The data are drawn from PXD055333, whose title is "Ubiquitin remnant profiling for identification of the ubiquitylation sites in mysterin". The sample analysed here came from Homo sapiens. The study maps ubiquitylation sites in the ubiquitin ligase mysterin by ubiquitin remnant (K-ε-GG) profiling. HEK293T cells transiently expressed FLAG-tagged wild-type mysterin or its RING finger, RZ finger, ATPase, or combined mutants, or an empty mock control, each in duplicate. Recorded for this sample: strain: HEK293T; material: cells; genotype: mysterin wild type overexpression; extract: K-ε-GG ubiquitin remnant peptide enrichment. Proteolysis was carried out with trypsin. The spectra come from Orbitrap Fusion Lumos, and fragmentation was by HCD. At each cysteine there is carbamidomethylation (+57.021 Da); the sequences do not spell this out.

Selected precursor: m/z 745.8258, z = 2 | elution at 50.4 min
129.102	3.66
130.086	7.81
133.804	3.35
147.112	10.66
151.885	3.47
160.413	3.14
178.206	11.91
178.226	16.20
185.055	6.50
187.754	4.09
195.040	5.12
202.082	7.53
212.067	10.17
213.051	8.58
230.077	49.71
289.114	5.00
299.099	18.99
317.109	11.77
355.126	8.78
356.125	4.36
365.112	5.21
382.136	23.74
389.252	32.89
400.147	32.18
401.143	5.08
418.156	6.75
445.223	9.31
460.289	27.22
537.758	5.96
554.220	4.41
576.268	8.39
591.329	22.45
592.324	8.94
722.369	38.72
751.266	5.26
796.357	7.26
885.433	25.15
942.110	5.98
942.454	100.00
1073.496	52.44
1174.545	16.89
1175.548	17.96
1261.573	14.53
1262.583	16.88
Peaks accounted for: y1-H2O = 129.102 | y1-NH3 = 130.086 | y1 = 147.112 | a2 = 202.082 | b2-H2O = 212.067 | b2-NH3 = 213.051 | b2 = 230.077 | a3 = 289.114 | b3-H2O = 299.099 | b3 = 317.109 | y2 = 389.252 | b4-H2O = 400.147 | b4 = 418.156 | int(MAK[+114.0429]) = 445.223 | y3 = 460.289 | y4 = 591.329 | y5 = 722.369 | b7-H2O = 751.266 | y6 = 885.433 | y7 = 942.454 | y8 = 1073.496 | y9 = 1174.545 | y9 isotope = 1175.548 | y10 = 1261.573 | y10 isotope = 1262.583
Ranked matches:
1. DNSTMGYMMAK[+114.0429]K (confident, 99%)
Modifications: a diglycine remnant of ubiquitin on K11; Error: +0.5 ppm; Intensity explained: 80%; Bonds covered: 10 of 11; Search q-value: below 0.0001; Observed mass: 1489.637 Da; Order taken from the database: D1-N2